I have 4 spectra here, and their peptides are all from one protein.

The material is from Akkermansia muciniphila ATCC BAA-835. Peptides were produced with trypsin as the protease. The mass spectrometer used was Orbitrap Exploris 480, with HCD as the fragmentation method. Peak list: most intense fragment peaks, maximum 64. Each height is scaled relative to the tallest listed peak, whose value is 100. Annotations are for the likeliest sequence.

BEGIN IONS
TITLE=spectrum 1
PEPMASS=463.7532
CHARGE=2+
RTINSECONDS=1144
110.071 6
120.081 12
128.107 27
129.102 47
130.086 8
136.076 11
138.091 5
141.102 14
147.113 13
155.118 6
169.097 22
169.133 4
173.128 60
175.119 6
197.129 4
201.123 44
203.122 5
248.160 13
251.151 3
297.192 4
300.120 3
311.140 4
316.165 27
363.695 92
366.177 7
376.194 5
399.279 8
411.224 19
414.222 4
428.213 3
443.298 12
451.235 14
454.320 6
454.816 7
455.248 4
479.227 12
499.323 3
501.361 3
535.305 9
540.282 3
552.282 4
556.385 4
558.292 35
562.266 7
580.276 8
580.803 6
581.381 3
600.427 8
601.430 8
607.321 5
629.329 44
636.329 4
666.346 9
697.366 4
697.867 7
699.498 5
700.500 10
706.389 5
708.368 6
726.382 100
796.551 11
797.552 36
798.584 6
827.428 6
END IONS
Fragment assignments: 147.113 y1, 248.160 y2, 411.224 y3, 558.292 y4, 629.329 y5, 726.382 y6, 363.695 y6^2+, 827.428 y7, 414.222 y7^2+, 201.123 b2, 129.102 y1-H2O, 130.086 y1-NH3, 540.282 y4-H2O, 708.368 y6-H2O, 173.128 a2, 141.102 int. PA-CO, 169.097 int. PA, 311.140 int. FY, 316.165 int. PAF, 479.227 int. PAFY, 580.276 int. PAFYT, 120.081 immonium F, 136.076 immonium Y
Peptide: VTPAFYTK [99%]
Likely interfering peptide: DIHIQVKLPAKK, 3+, precursor 463.96. Ions: 366.177 b3, 443.298 y4, 556.385 y5, 607.321 b5, 706.389 b6

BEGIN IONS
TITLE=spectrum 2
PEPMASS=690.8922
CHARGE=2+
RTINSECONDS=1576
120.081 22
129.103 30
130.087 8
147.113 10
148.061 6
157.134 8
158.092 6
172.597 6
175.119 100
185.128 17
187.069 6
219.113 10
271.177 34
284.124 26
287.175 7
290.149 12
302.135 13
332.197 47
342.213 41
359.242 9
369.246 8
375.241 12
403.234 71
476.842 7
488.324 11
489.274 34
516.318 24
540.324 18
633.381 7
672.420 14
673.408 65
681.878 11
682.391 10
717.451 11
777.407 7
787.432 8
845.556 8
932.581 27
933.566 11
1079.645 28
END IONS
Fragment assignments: 147.113 y1, 717.451 y6, 845.556 y7, 932.581 y8, 1079.645 y9, 540.324 y9^2+, 633.381 y11^2+, 302.135 b3, 777.407 b7, 129.103 y1-H2O, 130.087 y1-NH3, 284.124 b3-H2O, 681.878 precursor-H2O^2+, 120.081 immonium F
Peptide: DSVFSKLDTLKK [99%]

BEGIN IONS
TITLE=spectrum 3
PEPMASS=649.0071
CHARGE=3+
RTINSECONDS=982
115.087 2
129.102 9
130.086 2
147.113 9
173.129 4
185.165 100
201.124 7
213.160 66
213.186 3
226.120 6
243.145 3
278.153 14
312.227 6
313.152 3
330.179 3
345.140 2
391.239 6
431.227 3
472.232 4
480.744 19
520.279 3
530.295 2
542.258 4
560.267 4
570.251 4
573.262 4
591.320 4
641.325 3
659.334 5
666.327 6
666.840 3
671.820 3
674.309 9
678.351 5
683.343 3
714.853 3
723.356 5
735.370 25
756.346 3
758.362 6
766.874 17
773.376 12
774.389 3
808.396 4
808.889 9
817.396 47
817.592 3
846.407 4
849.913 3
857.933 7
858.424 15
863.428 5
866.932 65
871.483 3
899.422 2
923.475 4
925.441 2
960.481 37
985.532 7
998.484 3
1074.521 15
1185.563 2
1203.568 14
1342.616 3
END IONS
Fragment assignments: 147.113 y1, 278.153 y2, 391.239 y3, 520.279 y4, 591.320 y5, 678.351 y6, 735.370 y7, 863.428 y8, 960.481 y9, 480.744 y9^2+, 1074.521 y10, 1203.568 y11, 666.327 y12^2+, 723.356 y13^2+, 766.874 y14^2+, 817.396 y15^2+, 866.932 y16^2+, 923.475 y17^2+, 213.160 b2, 312.227 b3, 871.483 b8, 985.532 b9, 129.102 y1-H2O, 130.086 y1-NH3, 846.407 y8-NH3, 472.232 y9-NH3^2+, 1185.563 y11-H2O, 758.362 y14-NH3^2+, 808.396 y15-H2O^2+, 808.889 y15-NH3^2+, 857.933 y16-H2O^2+, 858.424 y16-NH3^2+, 185.165 a2, 173.129 int. VT-CO, 201.124 int. VT, 226.120 int. PQ, 243.145 int. NK, 330.179 int. SNK, 345.140 int. GSAE, 431.227 int. TSNK, 570.251 int. PQGSAE
Peptide: VIVTSNKENPQGSAEIMK [99%]

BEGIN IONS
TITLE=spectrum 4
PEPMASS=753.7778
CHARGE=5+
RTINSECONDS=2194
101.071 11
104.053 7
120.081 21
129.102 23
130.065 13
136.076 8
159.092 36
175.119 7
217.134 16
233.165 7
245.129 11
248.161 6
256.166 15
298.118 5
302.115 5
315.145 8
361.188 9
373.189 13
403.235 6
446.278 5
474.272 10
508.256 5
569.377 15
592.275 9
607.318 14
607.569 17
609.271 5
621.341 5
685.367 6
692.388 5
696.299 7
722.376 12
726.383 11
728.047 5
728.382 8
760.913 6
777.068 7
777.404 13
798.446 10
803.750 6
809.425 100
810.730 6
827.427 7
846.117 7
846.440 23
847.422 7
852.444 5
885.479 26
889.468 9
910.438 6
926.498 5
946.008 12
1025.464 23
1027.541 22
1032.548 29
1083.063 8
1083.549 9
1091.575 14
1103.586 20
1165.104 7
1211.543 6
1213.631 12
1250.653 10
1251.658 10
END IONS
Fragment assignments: 248.161 y2, 726.383 y6, 827.427 y7, 926.498 y8, 692.388 y13^2+, 760.913 y14^2+, 889.468 y16^2+, 946.008 y17^2+, 1027.541 y18^2+, 685.367 y18^3+, 1091.575 y19^2+, 728.047 y19^3+, 1165.104 y20^2+, 777.068 y20^3+, 1213.631 y21^2+, 809.425 y21^3+, 609.271 b5, 696.299 b6, 910.438 b8, 1025.464 b9, 1211.543 b10, 129.102 y1-H2O, 1083.063 y19-NH3^2+, 373.189 b3-H2O, 217.134 int. PF-CO, 245.129 int. PF, 302.115 int. DW, 315.145 int. WQ, 508.256 int. LEQH, 101.071 immonium Q, 104.053 immonium M, 120.081 immonium F, 136.076 immonium Y, 159.092 immonium W, 728.382 y19^3+ M+1, 777.404 y20^3+ M+1
Peptide: FKDSMSITDWQPFQYLEQHGSKGKVTPAFYTK [99%]
Likely interfering peptide: AAIFAFSNDPVVVR, 2+, precursor 753.41. Ions: 175.119 y1, 256.166 b3, 403.235 b4, 474.272 b5, 569.377 y5, 621.341 b6, 798.446 y7, 885.479 y8, 1032.548 y9, 1103.586 y10, 1250.653 y11

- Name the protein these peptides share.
  Peptidase M16 domain protein (Amuc_0576, B2UPD6).

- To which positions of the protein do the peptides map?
  VIVTSNKENPQGSAEIMK (438-455), DSVFSKLDTLKK (991-1002), FKDSMSITDWQPFQYLEQHGSKGKVTPAFYTK (1079-1110), VTPAFYTK (1103-1110).

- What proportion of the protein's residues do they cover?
  62 of 1442 residues (4%).